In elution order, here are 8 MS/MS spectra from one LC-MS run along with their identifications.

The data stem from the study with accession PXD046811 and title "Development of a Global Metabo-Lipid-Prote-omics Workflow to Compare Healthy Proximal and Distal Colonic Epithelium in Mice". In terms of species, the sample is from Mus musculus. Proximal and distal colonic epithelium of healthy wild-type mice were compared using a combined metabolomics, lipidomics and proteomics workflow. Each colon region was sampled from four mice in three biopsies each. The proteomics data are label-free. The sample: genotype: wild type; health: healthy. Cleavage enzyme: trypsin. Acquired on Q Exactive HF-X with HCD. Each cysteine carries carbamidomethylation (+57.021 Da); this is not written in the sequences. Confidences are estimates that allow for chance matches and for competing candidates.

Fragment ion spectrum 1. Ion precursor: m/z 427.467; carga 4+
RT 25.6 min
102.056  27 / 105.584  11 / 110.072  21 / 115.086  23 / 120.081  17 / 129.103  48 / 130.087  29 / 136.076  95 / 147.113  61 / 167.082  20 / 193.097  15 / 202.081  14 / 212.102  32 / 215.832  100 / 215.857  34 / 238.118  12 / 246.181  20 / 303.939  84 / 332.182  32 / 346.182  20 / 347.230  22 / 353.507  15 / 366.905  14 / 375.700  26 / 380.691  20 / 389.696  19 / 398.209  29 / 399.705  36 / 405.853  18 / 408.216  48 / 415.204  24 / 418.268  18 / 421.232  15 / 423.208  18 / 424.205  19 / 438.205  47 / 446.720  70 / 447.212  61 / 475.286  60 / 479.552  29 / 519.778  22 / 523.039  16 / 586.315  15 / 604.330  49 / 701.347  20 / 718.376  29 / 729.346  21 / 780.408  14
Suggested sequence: RKGEGYSNPNEGATVK
Confidence: confident, 99%
Lower-ranked matches: n/a
Calculated mass: 1705.8384 Da | Backbone bonds with an ion: 10 of 15 | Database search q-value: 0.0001 | Protein's organism: Mus musculus | Neutral mass: 1705.839 Da
Fragment ions:
immonium E	102.06
y1-H2O	129.10
y1-NH3	130.09
immonium Y	136.08
y1	147.11
int(SN)	202.08
int(NP)	212.10
y2	246.18
b6 2+	346.18
y3	347.23
b7-H2O 2+	380.69
b7 2+	389.70
y8-NH3 2+	399.71
y8 2+	408.22
y4	418.27
prec-NH3 4+	423.21
b8-NH3 2+	438.21
b8 2+	446.72
y5	475.29
y6-H2O	586.32
y6	604.33
y7-NH3	701.35
y7	718.38

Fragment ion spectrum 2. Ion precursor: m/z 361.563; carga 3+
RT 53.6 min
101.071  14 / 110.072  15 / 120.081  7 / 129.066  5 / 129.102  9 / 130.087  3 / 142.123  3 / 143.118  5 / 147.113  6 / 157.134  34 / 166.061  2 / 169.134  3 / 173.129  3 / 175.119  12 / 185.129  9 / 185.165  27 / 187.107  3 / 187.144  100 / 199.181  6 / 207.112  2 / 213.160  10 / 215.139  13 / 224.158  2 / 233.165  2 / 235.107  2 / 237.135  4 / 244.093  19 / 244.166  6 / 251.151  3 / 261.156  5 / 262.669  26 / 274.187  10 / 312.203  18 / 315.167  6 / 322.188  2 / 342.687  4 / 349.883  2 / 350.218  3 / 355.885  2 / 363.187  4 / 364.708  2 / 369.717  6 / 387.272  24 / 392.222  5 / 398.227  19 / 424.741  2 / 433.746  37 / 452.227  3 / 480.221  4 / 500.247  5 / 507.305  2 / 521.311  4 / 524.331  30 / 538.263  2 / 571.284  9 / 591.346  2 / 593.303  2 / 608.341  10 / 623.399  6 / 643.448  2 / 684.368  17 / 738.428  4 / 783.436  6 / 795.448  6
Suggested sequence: KLLHSFLPK
Confidence: probable, 90%
Lower-ranked matches: n/a
Calculated mass: 1081.6648 Da | Backbone bonds with an ion: 4 of 8 | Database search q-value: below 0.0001 | Neutral mass: 1081.667 Da
Fragment ions:
immonium H	110.07
immonium F	120.08
y1-H2O	129.10
y1-NH3	130.09
y1	147.11
b3-H2O 2+	169.13
y2	244.17
prec-NH3 3+	355.89
y6 2+	364.71
y5	591.35
Probably co-isolated: TLAGDVHIVR/3 at m/z 360.87, with y1 175.12, b2 215.14, y2 274.19, y3 387.27, y4 524.33, y5 623.40, y6 738.43, y7 795.45

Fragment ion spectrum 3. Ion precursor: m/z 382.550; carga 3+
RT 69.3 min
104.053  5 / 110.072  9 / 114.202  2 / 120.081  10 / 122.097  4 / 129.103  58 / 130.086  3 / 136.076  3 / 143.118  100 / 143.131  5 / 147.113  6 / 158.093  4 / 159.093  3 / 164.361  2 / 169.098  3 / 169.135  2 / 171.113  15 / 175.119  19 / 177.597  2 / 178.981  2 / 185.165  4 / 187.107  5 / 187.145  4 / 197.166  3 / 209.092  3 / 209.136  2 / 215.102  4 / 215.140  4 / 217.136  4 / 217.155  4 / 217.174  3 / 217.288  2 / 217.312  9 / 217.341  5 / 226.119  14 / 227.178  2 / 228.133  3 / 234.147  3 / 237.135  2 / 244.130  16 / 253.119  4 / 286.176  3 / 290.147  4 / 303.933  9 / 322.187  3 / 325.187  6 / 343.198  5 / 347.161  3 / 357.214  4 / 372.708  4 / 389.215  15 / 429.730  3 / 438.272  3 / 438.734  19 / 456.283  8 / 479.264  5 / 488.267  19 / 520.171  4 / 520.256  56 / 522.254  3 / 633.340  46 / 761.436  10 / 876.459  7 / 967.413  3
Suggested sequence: GLVDKIMVDR
Confidence: confident, 99%
Lower-ranked matches: n/a
Calculated mass: 1144.6274 Da | Backbone bonds with an ion: 8 of 9 | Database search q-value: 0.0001 | Protein's organism: Mus musculus | Neutral mass: 1144.628 Da
Fragment ions:
immonium M	104.05
a2	143.12
y1-NH3	158.09
b2	171.11
y1	175.12
int(VD-CO)	187.11
int(VD)	215.10
int(DK)	244.13
y2	290.15
int(VDK)	343.20
int(DKI)	357.21
y6-NH3 2+	372.71
y3	389.22
y7-H2O 2+	429.73
y7 2+	438.73
int(LVDK)	456.28
y8-H2O 2+	479.26
y8 2+	488.27
y4	520.26
y5	633.34
y6	761.44
y7	876.46

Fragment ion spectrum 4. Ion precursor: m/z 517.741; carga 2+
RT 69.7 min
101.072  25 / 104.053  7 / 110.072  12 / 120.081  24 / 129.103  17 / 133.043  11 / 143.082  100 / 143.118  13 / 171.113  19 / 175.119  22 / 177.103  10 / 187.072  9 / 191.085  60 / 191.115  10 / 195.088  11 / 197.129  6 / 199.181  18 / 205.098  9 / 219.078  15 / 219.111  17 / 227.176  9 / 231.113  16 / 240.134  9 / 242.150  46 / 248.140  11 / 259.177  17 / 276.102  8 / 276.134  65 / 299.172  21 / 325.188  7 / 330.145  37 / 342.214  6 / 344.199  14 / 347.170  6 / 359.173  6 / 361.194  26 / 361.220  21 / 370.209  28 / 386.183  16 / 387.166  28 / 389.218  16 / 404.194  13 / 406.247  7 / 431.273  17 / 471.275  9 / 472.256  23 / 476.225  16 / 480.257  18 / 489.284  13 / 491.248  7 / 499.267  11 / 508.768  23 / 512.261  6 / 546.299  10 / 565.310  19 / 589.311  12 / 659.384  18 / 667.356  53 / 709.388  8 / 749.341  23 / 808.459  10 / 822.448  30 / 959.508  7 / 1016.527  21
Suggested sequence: EGVCIDWR
Confidence: probable, 90%
Lower-ranked matches: n/a
Calculated mass: 1033.4651 Da | Backbone bonds with an ion: 5 of 7 | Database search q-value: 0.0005 | Neutral mass: 1033.467 Da
Fragment ions:
immonium C(cam)	133.04
y1	175.12
b2	187.07
y3	476.23
y4	589.31
y5	749.34
Probably co-isolated: SMGFIGHYLDQKR/3 at m/z 517.93, with b2 219.08, b3 276.10, y3 431.27, y4 546.30, y5 659.38, y6 822.45, y7 959.51, y8 1016.53

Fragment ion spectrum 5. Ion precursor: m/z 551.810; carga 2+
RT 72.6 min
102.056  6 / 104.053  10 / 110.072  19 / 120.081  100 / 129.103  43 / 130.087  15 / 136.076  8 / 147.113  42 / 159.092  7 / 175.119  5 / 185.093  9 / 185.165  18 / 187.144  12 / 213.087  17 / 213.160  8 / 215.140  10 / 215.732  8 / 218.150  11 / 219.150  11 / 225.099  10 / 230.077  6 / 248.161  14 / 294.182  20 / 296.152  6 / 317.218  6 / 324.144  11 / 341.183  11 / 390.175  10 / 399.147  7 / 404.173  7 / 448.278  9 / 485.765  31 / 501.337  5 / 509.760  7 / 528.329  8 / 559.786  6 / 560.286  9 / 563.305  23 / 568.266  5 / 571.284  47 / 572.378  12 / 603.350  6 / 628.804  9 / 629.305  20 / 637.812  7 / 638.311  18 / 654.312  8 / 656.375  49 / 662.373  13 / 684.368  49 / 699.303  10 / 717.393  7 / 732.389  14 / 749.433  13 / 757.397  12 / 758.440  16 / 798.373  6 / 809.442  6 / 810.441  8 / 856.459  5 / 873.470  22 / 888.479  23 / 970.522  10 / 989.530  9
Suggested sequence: ITGVEDIISR
Confidence: probable, 90%
Lower-ranked matches: n/a
Calculated mass: 1101.6030 Da | Backbone bonds with an ion: 5 of 9 | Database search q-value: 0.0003 | Protein's organism: Mus musculus | Neutral mass: 1101.605 Da
Fragment ions:
immonium E	102.06
y1	175.12
a2	187.14
b2	215.14
y5	603.35
y6	732.39
y8	888.48
y9	989.53
Probably co-isolated: ERDLGIPDGEAALVAK/3 at m/z 551.97, with y1 147.11, y2 218.15, y3 317.22, y5 501.34, b5 571.28, y6 572.38, b6 684.37, y8 758.44, y9 873.47, y10 970.52

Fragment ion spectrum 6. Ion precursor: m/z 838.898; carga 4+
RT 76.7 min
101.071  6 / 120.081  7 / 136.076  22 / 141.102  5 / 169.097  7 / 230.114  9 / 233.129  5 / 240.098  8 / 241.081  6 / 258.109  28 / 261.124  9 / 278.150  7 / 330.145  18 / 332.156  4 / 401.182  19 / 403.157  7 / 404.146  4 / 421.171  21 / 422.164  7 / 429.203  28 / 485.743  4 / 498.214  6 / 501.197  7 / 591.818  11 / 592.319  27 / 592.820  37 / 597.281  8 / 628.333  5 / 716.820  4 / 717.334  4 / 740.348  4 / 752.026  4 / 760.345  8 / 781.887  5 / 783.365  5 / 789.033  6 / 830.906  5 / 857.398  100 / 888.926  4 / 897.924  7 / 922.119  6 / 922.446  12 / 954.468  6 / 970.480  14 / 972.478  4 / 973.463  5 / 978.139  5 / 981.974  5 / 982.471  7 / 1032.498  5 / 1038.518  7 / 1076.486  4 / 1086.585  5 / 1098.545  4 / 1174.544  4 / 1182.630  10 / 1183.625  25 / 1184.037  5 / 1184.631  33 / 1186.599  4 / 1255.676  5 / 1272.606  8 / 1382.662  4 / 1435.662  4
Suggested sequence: QEYPAPSPVNSHVSSHSLYSSQLPYVCYR
Confidence: probable, 90%
Lower-ranked matches: n/a
Calculated mass: 3351.5619 Da | Backbone bonds with an ion: 11 of 28 | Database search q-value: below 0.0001 | Protein's organism: Mus musculus | Neutral mass: 3351.563 Da
Fragment ions:
a1	101.07
immonium Y	136.08
int(PA-CO)	141.10
int(PA)	169.10
a2	230.11
int(YP-CO)	233.13
b2-H2O	240.10
b2-NH3	241.08
b2	258.11
int(YP)	261.12
b3-H2O	403.16
b3-NH3	404.15
b3	421.17
y6 2+	429.20
y7 2+	485.74
y3	498.21
b4-NH3	501.20
y4	597.28
y5	760.35
y6	857.40
y24 3+	922.12
y24 3+ isotope	922.45
y7	970.48
y26 3+	978.14
y27 3+	1032.50
y8	1098.55
y20-NH3 2+	1184.04
y10	1272.61
y24 2+	1382.66
y11	1435.66

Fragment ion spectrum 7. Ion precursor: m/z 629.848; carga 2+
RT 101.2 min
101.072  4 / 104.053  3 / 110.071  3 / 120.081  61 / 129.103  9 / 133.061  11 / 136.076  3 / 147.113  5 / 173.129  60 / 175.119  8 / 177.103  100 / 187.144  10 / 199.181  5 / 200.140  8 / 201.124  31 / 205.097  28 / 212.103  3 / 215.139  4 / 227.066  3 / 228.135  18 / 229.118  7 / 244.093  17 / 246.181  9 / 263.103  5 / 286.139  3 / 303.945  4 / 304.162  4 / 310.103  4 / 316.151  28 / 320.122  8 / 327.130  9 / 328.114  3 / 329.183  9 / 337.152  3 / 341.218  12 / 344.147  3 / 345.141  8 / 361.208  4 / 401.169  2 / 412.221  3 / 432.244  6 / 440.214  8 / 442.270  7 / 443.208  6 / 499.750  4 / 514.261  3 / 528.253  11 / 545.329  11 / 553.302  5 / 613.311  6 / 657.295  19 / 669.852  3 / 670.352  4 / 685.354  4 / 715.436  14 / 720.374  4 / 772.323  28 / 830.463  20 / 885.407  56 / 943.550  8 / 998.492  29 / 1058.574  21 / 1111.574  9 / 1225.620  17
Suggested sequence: SLDLDGIIADVK
Confidence: confident, 99%
Lower-ranked matches: n/a
Calculated mass: 1257.6816 Da | Backbone bonds with an ion: 9 of 11 | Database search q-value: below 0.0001 | Protein's organism: Mus musculus | Neutral mass: 1257.681 Da
Fragment ions:
y1-H2O	129.10
y1	147.11
a2	173.13
b2	201.12
y2	246.18
int(LDG)	286.14
b3	316.15
int(DLD)	344.15
y3	361.21
int(DLDG)	401.17
y4	432.24
y5	545.33
y7	715.44
y8	830.46
y9	943.55
y10	1058.57
Probably co-isolated: GFDQTINLILDESHER/3 at m/z 629.65, with y1 175.12, b2 205.10, y2 304.16, b3 320.12, y4 528.25, y5 657.30, y6 772.32, y7 885.41, y8 998.49, y9 1111.57, y10 1225.62

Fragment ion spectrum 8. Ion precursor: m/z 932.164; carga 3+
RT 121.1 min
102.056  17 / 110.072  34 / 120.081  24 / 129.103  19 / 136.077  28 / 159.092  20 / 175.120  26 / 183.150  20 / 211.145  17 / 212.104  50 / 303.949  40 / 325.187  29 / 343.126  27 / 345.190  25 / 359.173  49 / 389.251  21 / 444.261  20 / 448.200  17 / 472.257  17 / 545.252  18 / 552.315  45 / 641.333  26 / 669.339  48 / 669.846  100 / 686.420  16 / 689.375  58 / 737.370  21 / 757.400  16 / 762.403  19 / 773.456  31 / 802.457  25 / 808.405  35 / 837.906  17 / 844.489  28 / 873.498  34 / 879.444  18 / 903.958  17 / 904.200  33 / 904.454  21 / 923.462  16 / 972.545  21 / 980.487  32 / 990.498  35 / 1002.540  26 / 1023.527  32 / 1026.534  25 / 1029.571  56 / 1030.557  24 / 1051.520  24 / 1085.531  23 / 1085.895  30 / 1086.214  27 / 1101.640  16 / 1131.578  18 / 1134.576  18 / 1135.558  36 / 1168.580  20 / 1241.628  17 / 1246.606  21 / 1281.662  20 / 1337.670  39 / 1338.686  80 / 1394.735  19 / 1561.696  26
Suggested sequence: NPEWGLRDTVLLEELGQASGLVLER
Confidence: probable, 90%
Lower-ranked matches: n/a
Calculated mass: 2793.4661 Da | Backbone bonds with an ion: 11 of 24 | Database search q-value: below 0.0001 | Protein's organism: Mus musculus | Neutral mass: 2793.470 Da
Fragment ions:
immonium E	102.06
immonium W	159.09
y1	175.12
b2	212.10
b11 2+	641.33
y6	686.42
b13 2+	762.40
y7	773.46
y8	844.49
y9	972.55
y10	1029.57
b21-NH3 2+	1131.58
b10	1168.58
b11	1281.66
b12	1394.74
Probably co-isolated: IPNFWVTTFVNHPQVSALLGEEDEEALHYLTR/4 at m/z 932.22, with b2 211.15, b3 325.19, y3 389.25, b4 472.26, y4 552.32, y5 689.38, b6 757.40, y6 802.46, y7 873.50, y8 1002.54, y10 1246.61